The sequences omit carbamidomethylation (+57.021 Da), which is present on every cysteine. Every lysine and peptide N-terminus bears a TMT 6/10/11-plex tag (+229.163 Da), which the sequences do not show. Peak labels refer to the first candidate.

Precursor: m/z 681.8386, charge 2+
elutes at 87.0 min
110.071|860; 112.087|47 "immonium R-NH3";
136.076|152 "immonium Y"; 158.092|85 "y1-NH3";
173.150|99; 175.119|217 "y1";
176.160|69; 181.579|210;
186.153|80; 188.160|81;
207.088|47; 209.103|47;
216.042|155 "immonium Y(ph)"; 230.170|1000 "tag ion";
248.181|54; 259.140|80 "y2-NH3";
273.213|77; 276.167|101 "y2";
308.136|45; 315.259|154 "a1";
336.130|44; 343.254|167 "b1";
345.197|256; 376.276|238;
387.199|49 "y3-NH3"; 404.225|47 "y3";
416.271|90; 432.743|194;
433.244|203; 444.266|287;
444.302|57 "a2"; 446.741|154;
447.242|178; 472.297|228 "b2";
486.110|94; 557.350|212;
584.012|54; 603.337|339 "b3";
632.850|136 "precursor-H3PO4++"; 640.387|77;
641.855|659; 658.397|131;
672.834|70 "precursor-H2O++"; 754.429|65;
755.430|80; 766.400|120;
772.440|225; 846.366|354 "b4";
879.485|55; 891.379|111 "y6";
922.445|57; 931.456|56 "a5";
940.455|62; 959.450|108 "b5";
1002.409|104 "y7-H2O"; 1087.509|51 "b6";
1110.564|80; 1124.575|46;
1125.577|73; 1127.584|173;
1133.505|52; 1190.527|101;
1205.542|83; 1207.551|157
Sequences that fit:
1. LEMY[Phospho]IQTR (confidence 0.99)
PTMs: phosphorylation on Y4 | Elemental formula: C54[13C]4H97N13[15N]O19PS | Share of listed intensity explained: 39% | Bonds covered: 7 of 7 | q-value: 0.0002 | Precursor neutral mass: 1361.663 Da

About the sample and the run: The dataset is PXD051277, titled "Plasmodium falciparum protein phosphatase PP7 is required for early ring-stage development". Taxonomy: Plasmodium falciparum 3D7. Recorded for this sample: strain: 3D7 DiCre PP7-HA:loxP; material: schizonts (saponin-lysed parasite pellet); medium: RPMI 1640 with Albumax II in human erythrocytes; extract: SMOAC phosphopeptide enrichment, basic reversed-phase fractionation; tmt channels: vehicle (DMSO) vs rapamycin-induced PP7 disruption, 5 each; fraction: fraction 4. Digestion protease: trypsin. Instrument: Orbitrap Eclipse (fragmentation by HCD).